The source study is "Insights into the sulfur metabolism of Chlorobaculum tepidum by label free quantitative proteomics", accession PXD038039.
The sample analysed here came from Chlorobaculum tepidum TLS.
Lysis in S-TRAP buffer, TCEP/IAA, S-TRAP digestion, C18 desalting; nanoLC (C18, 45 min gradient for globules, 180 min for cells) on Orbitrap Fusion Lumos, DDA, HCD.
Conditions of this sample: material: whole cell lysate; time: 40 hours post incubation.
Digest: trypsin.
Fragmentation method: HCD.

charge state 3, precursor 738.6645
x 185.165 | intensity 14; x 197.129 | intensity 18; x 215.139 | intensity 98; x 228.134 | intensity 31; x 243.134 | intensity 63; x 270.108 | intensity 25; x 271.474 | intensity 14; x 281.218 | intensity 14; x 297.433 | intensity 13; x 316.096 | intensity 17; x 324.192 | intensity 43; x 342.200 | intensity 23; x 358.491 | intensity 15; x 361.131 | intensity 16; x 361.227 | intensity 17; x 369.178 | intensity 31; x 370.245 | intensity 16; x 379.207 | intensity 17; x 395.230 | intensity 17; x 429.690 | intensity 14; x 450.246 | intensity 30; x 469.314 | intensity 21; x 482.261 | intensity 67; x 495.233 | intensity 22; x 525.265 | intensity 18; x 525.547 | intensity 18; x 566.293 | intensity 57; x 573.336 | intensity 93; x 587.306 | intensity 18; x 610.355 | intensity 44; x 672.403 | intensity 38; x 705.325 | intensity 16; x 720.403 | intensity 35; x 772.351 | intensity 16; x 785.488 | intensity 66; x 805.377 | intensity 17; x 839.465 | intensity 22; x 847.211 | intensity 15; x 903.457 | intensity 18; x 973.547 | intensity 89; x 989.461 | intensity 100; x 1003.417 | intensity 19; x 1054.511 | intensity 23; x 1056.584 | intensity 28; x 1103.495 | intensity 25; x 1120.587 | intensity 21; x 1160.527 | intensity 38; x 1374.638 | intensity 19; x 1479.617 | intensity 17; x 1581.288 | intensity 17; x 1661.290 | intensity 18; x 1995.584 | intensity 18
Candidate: ELVAAM(ox)EMYGNPSSMHAFGR
Assignment confidence: low, 55%
Other candidates: ELVAAMEM(ox)YGNPSSMHAFGR - very low, 35%
The doubt is over which residue is modified.
Source protein: cysteine desulfurase (iscS, Q8KB03) | Species: Chlorobaculum tepidum | Precursor neutral mass: 2212.972 Da
What each peak is, taking the likeliest candidate:
a2 215.139
b2 243.134
b3-H2O 324.192
b3 342.200
y3 379.207
b4-H2O 395.230
y4 450.246
y9(2+) 495.233
y5 587.306
y7 805.377
y9 989.461
y10 1103.495
y11 1160.527
b14-NH3 1479.617
Likely interfering peptide: LNEM(ox)GMLVGEIVR, 2+, precursor 738.88. Ions: b2 228.134, y5 573.336, y6 672.403, y7 785.488, y9 973.547, y10 1120.587